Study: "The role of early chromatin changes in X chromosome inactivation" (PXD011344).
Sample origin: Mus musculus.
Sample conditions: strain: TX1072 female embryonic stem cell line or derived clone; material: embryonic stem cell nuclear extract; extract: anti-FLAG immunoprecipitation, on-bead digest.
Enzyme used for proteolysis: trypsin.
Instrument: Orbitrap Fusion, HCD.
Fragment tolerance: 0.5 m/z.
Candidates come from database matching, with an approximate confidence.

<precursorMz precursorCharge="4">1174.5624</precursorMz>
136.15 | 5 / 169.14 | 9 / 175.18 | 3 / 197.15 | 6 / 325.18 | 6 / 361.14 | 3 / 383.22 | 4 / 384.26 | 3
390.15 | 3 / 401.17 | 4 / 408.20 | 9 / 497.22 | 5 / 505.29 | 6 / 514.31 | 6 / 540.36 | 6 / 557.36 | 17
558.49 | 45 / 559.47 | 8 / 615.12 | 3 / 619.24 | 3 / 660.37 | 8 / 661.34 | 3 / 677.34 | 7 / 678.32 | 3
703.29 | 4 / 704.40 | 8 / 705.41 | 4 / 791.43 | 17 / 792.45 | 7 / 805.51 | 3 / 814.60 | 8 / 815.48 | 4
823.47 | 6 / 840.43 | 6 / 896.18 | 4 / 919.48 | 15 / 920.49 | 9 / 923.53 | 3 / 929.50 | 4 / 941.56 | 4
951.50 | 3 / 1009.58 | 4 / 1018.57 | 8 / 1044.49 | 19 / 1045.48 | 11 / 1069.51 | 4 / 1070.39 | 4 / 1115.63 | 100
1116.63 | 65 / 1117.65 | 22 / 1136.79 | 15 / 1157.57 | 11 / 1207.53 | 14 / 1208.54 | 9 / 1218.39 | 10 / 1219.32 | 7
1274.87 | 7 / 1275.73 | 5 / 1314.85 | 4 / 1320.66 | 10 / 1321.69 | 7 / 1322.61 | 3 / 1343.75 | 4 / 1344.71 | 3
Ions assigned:
y1 175.18
y2 361.14
y4 557.36
y5 704.40
y6 791.43
y7 919.48
y8 1018.57
y9 1115.63
y9^2 558.49
y11 1343.75
y19^2 1136.79
y20^2 1218.39
y21^2 1274.87
b5 401.17
b6 514.31
b7 677.34
b8 840.43
b9 941.56
b10 1069.51
b15^2 814.60
y4-NH3 540.36
b2-NH3 169.14
b5-H2O 383.22
b6-NH3 497.22
b7-NH3 660.37
b8-NH3 823.47
b9-H2O 923.53
imm Y 136.15
b7-NH3 13C 661.34
b7 13C 678.32
y5 13C 705.41
y6 13C 792.45
y7 13C 920.49
y9 13C 1116.63
y11 13C 1344.71
Interpretation: NAGSALYYTQSEDNIYEDIIYPAKENPYEDIPVQSFPVWR
Assignment confidence: 0.99
Molecular formula: C215H308N50O69
Error: +1.6 ppm
Intensity explained: 69%
From protein: DENN domain-containing protein 2C (Dennd2c, Q6P9P8)
Location: 283-322
Taxon: Mus musculus
Precursor neutral mass: 4694.220 Da